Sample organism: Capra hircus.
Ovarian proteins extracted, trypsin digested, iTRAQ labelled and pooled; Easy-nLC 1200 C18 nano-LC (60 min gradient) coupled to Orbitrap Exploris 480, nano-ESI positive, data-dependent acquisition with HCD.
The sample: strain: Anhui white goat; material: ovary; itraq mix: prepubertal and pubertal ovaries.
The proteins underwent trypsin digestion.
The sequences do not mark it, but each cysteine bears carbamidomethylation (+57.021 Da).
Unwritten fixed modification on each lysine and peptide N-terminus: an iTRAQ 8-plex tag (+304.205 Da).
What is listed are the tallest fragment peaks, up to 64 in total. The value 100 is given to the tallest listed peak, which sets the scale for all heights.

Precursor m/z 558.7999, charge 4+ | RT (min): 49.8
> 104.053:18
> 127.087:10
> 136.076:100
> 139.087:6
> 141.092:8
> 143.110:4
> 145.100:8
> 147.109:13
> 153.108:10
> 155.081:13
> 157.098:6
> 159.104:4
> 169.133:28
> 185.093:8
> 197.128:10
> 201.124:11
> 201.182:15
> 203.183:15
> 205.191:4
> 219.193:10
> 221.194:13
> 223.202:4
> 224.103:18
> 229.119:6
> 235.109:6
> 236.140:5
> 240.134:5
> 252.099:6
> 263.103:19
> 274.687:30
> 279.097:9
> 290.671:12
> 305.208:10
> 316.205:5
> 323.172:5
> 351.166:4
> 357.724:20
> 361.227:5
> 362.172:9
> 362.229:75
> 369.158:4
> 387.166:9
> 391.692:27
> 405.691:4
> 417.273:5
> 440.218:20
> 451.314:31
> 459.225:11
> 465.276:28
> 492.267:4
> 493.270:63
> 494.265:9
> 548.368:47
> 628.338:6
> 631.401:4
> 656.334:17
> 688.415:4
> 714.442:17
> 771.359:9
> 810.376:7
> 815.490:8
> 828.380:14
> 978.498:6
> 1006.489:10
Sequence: GMYDGPVYEVPATPK
Est. probability: 0.99
PTMs: only the fixed ones
Formula: C88[13C]14H158N22[15N]2O29S
Calculated mass: 2231.1758 Da
Bond coverage: 7 of 14
Residues the ladder does not order: P6-T13
Fragment matches:
> 104.053:18 imm M
> 127.087:10 internal GP-CO
> 136.076:100 imm Y
> 139.087:6 ?
> 141.092:8 ?
> 143.110:4 ?
> 145.100:8 ?
> 147.109:13 ?
> 153.108:10 ?
> 155.081:13 internal GP
> 157.098:6 ?
> 159.104:4 ?
> 169.133:28 internal PV-CO
> 185.093:8 ?
> 197.128:10 internal PV
> 201.124:11 ?
> 201.182:15 ?
> 203.183:15 ?
> 205.191:4 ?
> 219.193:10 ?
> 221.194:13 ?
> 223.202:4 ?
> 224.103:18 ?
> 229.119:6 ?
> 235.109:6 ?
> 236.140:5 ?
> 240.134:5 ?
> 252.099:6 ?
> 263.103:19 ?
> 274.687:30 y2++
> 279.097:9 internal YD
> 290.671:12 ?
> 305.208:10 intact tag
> 316.205:5 y3-H2O++
> 323.172:5 ?
> 351.166:4 ?
> 357.724:20 ?
> 361.227:5 ?
> 362.172:9 ?
> 362.229:75 b1
> 369.158:4 ?
> 387.166:9 ?
> 391.692:27 ?
> 405.691:4 ?
> 417.273:5 ?
> 440.218:20 ?
> 451.314:31 y1
> 459.225:11 ?
> 465.276:28 a2
> 492.267:4 ?
> 493.270:63 b2
> 494.265:9 ?
> 548.368:47 y2
> 628.338:6 a3
> 631.401:4 y3-H2O
> 656.334:17 b3
> 688.415:4 ?
> 714.442:17 ?
> 771.359:9 b4
> 810.376:7 b5-H2O
> 815.490:8 ?
> 828.380:14 b5
> 978.498:6 ?
> 1006.489:10 b7-H2O